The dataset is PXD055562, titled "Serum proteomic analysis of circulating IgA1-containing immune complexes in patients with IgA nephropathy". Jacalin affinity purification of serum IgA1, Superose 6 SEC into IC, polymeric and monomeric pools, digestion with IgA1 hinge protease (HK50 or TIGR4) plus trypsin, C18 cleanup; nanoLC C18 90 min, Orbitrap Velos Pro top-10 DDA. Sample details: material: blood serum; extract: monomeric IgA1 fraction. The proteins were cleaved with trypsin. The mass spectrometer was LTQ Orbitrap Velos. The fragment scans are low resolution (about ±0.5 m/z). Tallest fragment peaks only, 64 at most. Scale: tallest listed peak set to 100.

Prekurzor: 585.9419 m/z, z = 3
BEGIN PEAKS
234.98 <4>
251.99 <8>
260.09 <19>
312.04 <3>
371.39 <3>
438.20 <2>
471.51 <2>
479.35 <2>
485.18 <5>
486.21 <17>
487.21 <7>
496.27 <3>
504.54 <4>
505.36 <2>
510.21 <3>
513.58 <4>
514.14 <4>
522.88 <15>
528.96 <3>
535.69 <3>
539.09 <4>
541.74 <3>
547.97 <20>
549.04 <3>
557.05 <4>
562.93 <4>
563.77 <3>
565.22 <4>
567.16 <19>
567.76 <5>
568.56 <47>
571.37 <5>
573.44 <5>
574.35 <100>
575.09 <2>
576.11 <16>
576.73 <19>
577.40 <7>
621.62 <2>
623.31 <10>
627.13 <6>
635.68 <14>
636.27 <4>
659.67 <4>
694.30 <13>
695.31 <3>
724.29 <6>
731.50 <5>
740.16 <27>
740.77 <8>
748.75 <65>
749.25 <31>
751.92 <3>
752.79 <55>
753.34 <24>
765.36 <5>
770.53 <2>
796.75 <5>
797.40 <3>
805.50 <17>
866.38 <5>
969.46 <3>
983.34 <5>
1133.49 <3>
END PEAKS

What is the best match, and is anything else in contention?
NHGETFTCTAAHPELK
Est. probability: 0.99

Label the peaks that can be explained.
748.75 [b14²⁺], 752.79 [y14²⁺], 740.16 [b14-H2O²⁺ or b14-NH3²⁺], 547.97 [y15³⁺], 567.16 [b11²⁺], 260.09 [y2], 486.21 [y4], 805.50 [b15²⁺], 522.88 [b10-H2O²⁺], 635.68 [b12²⁺], 694.30 [y6], 623.31 [y5], 251.99 [b2], 724.29 [y13²⁺], 485.18 [y9²⁺], 765.36 [y7], 866.38 [y8], 234.98 [b2-NH3], 539.09 [b5], 659.67 [y12²⁺], 969.46 [y9], 695.31 [y6 iso1], 535.69 [y10²⁺], 1133.49 [b11], 438.20 [b4]

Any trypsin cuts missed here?
No, none.

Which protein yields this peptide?
Immunoglobulin alpha-2 heavy chain (P0DOX2), residues 299 to 314 (other genes whose proteins hold it: 1).